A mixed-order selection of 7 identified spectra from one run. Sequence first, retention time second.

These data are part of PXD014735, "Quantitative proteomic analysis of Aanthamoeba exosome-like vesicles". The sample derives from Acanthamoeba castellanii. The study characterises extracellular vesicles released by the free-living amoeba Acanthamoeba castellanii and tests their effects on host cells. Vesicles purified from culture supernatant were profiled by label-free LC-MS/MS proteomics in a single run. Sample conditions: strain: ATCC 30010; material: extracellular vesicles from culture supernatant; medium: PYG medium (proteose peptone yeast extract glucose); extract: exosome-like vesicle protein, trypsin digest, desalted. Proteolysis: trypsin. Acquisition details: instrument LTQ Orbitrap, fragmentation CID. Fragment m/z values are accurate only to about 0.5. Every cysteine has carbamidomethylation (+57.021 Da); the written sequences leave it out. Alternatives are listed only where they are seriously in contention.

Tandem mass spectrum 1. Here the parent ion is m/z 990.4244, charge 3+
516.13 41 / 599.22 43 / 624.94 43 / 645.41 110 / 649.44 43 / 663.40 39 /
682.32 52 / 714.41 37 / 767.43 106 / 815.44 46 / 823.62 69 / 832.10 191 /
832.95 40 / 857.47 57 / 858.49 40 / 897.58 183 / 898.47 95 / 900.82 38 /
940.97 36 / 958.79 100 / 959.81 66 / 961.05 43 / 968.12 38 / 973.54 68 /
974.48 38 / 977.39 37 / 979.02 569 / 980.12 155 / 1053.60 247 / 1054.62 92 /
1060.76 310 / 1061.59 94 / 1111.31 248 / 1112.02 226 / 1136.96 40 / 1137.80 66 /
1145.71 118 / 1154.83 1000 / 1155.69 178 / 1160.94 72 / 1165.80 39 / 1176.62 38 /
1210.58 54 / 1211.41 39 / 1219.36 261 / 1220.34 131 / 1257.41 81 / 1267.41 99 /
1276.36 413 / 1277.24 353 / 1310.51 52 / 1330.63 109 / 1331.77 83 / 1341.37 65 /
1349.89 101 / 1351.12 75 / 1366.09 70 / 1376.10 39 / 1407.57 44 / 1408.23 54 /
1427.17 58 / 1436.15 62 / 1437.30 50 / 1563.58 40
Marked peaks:
* 857.47 = y7
* 1053.60 = y9
* 767.43 = y14^2+
* 832.10 = y15^2+
* 897.58 = y16^2+
* 979.02 = y17^2+
* 1060.76 = y18^2+
* 1111.31 = y19^2+
* 1154.83 = y20^2+
* 1219.36 = y21^2+
* 1276.36 = y22^2+
* 1349.89 = y23^2+
* 1176.62 = b10
* 958.79 = b17^2+
* 1145.71 = y20-H2O^2+
* 516.13 = b5-NH3
* 858.49 = y7 isotope
* 1054.62 = y9 isotope
Possible sequences:
#1 VGDFNESTYYMEGNDGHPVFETEFGK (confidence 99%)
tR = 49.2 min

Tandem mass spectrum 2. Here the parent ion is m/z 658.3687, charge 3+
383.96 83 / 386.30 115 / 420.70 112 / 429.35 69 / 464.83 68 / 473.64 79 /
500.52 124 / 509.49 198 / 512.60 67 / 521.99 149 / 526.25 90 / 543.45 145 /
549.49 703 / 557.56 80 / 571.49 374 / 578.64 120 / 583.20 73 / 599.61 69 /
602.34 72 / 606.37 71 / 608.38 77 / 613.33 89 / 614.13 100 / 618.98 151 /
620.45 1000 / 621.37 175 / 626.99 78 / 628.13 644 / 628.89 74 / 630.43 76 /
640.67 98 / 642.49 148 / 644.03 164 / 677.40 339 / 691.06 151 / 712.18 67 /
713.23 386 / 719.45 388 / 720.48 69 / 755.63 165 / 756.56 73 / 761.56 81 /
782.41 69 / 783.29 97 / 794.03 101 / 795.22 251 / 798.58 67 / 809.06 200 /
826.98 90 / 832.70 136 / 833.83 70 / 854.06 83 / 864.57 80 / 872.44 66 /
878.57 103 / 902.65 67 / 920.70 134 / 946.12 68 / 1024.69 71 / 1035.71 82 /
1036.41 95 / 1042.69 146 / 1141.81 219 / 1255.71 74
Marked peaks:
* 386.30 = y4
* 549.49 = y5
* 620.45 = y6
* 719.45 = y7
* 832.70 = y8
* 872.44 = y17^2+
* 543.45 = b5
* 642.49 = b6
* 755.63 = b7
* 1042.69 = b10
* 521.99 = b10^2+
* 1141.81 = b11
* 571.49 = b11^2+
* 628.13 = b12^2+
* 677.40 = b13^2+
* 713.23 = b14^2+
* 878.57 = b17^2+
* 1024.69 = b10-H2O
* 618.98 = b12-H2O^2+
* 798.58 = a8
* 621.37 = y6 isotope
* 720.48 = y7 isotope
* 756.56 = b7 isotope
* 833.83 = y8 isotope
Possible sequences:
#1 TELAQVLATDVLVAYPAAK (confidence 99%)
tR = 62.3 min

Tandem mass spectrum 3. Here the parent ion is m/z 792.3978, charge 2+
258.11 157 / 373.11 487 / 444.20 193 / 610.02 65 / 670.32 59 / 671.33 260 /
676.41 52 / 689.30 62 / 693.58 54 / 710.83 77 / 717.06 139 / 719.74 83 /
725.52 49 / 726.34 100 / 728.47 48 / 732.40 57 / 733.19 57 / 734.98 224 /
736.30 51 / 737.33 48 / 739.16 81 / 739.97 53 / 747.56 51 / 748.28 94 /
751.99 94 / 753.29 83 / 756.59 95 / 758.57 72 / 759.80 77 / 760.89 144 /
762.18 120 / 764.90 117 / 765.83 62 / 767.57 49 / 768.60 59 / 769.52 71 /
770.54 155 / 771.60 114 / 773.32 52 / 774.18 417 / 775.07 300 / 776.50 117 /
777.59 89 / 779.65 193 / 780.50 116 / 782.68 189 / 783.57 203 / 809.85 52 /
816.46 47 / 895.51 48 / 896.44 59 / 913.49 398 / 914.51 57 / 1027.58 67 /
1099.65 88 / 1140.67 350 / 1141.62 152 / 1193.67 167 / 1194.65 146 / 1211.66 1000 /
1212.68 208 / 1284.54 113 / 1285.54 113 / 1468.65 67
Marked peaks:
* 373.11 = y3
* 444.20 = y4
* 671.33 = y6
* 770.54 = y7
* 1099.65 = y11
* 1284.54 = y13
* 913.49 = b10
* 1027.58 = b11
* 1140.67 = b12
* 1211.66 = b13
* 1468.65 = b15
* 258.11 = y2-H2O
* 753.29 = y7-NH3
* 895.51 = b10-H2O
* 896.44 = b10-NH3
* 1193.67 = b13-H2O
* 783.57 = precursor-H2O^2+
* 914.51 = b10 isotope
* 1141.62 = b12 isotope
* 1212.68 = b13 isotope
* 1285.54 = y13 isotope
Possible sequences:
#1 SLVGQGSGQVNLAPCP (confidence 99%)
tR = 41.0 min

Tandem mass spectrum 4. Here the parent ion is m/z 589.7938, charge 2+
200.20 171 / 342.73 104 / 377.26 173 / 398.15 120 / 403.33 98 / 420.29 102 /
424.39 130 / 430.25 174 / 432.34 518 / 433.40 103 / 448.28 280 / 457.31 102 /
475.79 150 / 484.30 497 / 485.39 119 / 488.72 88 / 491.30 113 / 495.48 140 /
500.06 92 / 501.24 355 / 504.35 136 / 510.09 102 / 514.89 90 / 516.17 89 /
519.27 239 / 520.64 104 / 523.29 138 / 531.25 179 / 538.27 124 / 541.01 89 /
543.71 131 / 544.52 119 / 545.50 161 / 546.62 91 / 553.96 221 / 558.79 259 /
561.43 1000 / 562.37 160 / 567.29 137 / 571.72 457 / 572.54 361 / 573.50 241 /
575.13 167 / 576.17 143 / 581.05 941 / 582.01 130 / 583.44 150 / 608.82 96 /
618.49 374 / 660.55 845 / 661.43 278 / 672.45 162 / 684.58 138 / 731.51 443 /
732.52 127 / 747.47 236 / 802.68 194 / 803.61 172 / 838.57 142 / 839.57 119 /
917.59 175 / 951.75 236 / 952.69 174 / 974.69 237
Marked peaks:
* 432.34 = y4
* 561.43 = y5
* 660.55 = y6
* 731.51 = y7
* 802.68 = y8
* 917.59 = y9
* 974.69 = y10
* 377.26 = b4
* 448.28 = b5
* 519.27 = b6
* 618.49 = b7
* 747.47 = b8
* 430.25 = b5-H2O
* 501.24 = b6-H2O
* 420.29 = a5
* 581.05 = precursor-H2O^2+
* 433.40 = y4 isotope
* 562.37 = y5 isotope
* 661.43 = y6 isotope
* 732.52 = y7 isotope
Possible sequences:
#1 GFGDAAVEGTVR (confidence 99%)
tR = 32.0 min

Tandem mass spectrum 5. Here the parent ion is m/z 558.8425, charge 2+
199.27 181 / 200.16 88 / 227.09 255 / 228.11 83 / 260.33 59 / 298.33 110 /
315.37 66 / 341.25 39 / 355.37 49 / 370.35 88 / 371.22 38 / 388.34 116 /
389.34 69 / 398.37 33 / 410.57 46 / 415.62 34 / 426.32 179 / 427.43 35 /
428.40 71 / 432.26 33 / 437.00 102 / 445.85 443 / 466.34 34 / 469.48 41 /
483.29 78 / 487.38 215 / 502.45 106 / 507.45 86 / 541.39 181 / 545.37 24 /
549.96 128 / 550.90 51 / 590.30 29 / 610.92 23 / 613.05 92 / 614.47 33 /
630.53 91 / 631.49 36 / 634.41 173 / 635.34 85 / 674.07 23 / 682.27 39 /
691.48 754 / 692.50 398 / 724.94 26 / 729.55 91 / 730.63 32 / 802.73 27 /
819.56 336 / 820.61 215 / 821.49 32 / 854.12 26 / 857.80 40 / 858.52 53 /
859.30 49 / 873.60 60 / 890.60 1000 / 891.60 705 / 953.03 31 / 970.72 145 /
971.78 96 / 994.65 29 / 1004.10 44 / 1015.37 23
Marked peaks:
* 260.33 = y2
* 388.34 = y3
* 487.38 = y4
* 634.41 = y5
* 691.48 = y6
* 819.56 = y7
* 890.60 = y8
* 445.85 = y8^2+
* 502.45 = y9^2+
* 298.33 = b3
* 426.32 = b4
* 483.29 = b5
* 630.53 = b6
* 729.55 = b7
* 970.72 = b9
* 370.35 = y3-H2O
* 469.48 = y4-H2O
* 873.60 = y8-NH3
* 466.34 = b5-NH3
* 199.27 = a2
* 398.37 = a4
* 549.96 = precursor-H2O^2+
* 427.43 = b4 isotope
* 631.49 = b6 isotope
* 635.34 = y5 isotope
* 692.50 = y6 isotope
* 730.63 = b7 isotope
* 820.61 = y7 isotope
* 891.60 = y8 isotope
* 971.78 = b9 isotope
Possible sequences:
#1 LLAQGFVQIK (confidence 99%)
tR = 45.8 min

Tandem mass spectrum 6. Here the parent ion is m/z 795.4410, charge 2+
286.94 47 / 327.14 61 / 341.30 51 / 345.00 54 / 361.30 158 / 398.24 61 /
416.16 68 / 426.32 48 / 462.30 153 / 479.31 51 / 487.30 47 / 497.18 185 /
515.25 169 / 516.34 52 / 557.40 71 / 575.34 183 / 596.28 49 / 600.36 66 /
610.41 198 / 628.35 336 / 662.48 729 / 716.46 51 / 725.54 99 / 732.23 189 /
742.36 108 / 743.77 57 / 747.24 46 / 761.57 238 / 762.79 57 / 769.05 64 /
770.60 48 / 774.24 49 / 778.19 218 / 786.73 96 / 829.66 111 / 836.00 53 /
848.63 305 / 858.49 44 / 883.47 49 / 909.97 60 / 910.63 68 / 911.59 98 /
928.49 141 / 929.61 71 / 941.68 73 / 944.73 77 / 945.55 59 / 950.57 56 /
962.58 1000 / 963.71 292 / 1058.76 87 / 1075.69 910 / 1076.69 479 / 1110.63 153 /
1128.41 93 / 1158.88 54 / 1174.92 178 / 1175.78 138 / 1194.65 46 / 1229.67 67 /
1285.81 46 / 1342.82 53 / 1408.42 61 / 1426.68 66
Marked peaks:
* 361.30 = y3
* 462.30 = y4
* 575.34 = y5
* 662.48 = y6
* 761.57 = y7
* 848.63 = y8
* 962.58 = y9
* 1075.69 = y10
* 1174.92 = y11
* 716.46 = y14^2+
* 416.16 = b5
* 515.25 = b6
* 628.35 = b7
* 742.36 = b8
* 928.49 = b10
* 1229.67 = b13
* 1342.82 = b14
* 557.40 = y5-H2O
* 944.73 = y9-H2O
* 1285.81 = y12-H2O
* 398.24 = b5-H2O
* 497.18 = b6-H2O
* 610.41 = b7-H2O
* 910.63 = b10-H2O
* 1110.63 = b12-H2O
* 487.30 = a6
* 600.36 = a7
* 786.73 = precursor-H2O^2+
* 516.34 = b6 isotope
* 929.61 = b10 isotope
* 963.71 = y9 isotope
* 1076.69 = y10 isotope
* 1175.78 = y11 isotope
Possible sequences:
#1 ASGAEVINSVSLTLTK (confidence 99%)
tR = 48.1 min

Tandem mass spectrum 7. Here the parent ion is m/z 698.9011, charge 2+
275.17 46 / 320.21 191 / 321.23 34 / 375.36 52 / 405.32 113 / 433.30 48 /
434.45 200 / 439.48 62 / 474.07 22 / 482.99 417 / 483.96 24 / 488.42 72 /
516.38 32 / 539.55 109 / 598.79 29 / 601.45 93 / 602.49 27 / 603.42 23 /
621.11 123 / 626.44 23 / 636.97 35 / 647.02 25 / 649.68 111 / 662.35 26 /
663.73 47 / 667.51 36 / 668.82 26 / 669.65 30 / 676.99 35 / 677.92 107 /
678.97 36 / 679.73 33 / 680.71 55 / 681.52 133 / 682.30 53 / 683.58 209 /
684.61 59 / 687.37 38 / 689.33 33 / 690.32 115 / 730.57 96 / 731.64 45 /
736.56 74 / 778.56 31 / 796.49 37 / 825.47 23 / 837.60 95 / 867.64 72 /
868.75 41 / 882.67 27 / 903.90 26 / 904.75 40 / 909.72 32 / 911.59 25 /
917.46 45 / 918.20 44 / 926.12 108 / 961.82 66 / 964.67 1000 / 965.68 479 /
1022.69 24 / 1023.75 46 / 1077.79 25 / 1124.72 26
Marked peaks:
* 375.36 = y3
* 488.42 = y4
* 601.45 = y5
* 730.57 = y6
* 867.64 = y7
* 434.45 = y7^2+
* 964.67 = y8
* 482.99 = y8^2+
* 1077.79 = y9
* 539.55 = y9^2+
* 621.11 = y10^2+
* 649.68 = y11^2+
* 320.21 = b3
* 433.30 = b4
* 667.51 = b6
* 796.49 = b7
* 909.72 = b8
* 1022.69 = b9
* 778.56 = b7-H2O
* 405.32 = a4
* 690.32 = precursor-H2O^2+
* 602.49 = y5 isotope
* 731.64 = y6 isotope
* 868.75 = y7 isotope
* 965.68 = y8 isotope
Possible sequences:
#1 VGYLPHEIIVTR (confidence 99%)
tR = 41.7 min